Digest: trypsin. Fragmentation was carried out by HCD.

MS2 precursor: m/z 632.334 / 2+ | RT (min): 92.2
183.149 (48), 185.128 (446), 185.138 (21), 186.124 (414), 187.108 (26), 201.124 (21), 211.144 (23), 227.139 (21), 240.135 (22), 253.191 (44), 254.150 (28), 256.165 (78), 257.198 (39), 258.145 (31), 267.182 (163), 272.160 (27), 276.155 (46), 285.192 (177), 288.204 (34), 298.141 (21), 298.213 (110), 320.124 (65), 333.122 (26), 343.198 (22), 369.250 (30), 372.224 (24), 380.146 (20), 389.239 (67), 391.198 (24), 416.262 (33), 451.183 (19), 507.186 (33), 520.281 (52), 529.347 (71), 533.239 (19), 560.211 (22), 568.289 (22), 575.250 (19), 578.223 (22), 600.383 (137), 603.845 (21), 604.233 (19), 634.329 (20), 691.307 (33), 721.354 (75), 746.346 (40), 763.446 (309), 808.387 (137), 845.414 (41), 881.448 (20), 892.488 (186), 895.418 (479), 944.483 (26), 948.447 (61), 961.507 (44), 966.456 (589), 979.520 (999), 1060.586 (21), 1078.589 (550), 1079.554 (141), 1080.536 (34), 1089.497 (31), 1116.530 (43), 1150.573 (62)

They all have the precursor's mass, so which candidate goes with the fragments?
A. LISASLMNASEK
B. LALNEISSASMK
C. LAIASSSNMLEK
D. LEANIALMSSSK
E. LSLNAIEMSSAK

C

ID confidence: 99%
Annotated peaks: 185.128 = b2, 254.150 = IAS-H2O internal, 256.165 = AIA internal, 258.145 = y2-H2O, 272.160 = IAS internal, 276.155 = y2, 298.213 = b3, 333.122 = SNM internal, 343.198 = AIAS internal, 369.250 = b4, 389.239 = y3, 520.281 = y4, 634.329 = y5, 721.354 = y6, 808.387 = y7, 895.418 = y8, 948.447 = y9-H2O, 966.456 = y9, 1150.573 = y11
Another precursor seems to contribute: GKVSEYALQLR (2+), giving 186.124 = b2, 285.192 = b3, 288.204 = y2, 372.224 = b4, 416.262 = y3, 529.347 = y4, 600.383 = y5, 763.446 = y6, 892.488 = y7, 979.520 = y8, 1078.589 = y9